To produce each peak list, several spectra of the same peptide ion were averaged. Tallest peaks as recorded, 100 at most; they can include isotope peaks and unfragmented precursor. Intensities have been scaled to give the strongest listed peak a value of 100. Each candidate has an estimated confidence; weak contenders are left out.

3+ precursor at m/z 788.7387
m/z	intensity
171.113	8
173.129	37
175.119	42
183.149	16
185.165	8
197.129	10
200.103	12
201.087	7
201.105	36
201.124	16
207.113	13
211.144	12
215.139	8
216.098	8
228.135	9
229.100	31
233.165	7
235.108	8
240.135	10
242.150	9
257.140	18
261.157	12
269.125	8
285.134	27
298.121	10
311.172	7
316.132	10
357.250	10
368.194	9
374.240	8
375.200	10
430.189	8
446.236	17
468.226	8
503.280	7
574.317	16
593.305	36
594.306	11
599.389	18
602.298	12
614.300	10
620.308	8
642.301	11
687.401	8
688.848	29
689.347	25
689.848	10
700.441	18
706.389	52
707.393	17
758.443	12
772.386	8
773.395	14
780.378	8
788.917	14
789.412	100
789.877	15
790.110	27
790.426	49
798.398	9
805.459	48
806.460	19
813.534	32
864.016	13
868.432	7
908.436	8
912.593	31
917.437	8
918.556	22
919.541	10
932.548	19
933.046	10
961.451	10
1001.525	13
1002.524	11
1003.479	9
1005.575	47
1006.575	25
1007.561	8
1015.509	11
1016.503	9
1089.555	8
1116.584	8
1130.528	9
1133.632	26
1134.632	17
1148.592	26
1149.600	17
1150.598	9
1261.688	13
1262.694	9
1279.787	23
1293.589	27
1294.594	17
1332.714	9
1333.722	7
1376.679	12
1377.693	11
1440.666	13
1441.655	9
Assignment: Q(-17.03)KQYAPM(+15.99)SVAQQSLVLFAAER
Est. probability: 0.99
Next best: none found
PTMs: cyclisation to pyroglutamate on Q1 and oxidation on M7; Chemical formula: C105H166N28O32S; Theoretical neutral mass: 2363.1944 Da; Cleavages seen: 13 of 20; From protein: ATP synthase subunit alpha (atpA, P0ABB0); Species: Escherichia coli; Residues the ladder does not order: Q1-K2, Y4-A5, P6-V9, S13-L14, A19-E20
Annotated peaks: 175.119 y1 | 240.135 b2 | 316.132 internal APM(+15.99) | 368.194 b3 | 375.200 y3 | 446.236 y4 | 593.305 y5 | 594.306 y5 iso1 | 602.298 b5 | 706.389 y6 | 707.393 y6 iso1 | 780.378 b14²⁺ | 805.459 y7 | 806.460 y7 iso1 | 1005.575 y9 | 1006.575 y9 iso1 | 1133.632 y10 | 1134.632 y10 iso1 | 1261.688 y11 | 1262.694 y11 iso1 | 1332.714 y12 | 1333.722 y12 iso1

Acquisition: The sample originates from Escherichia coli. The method of fragmentation was HCD.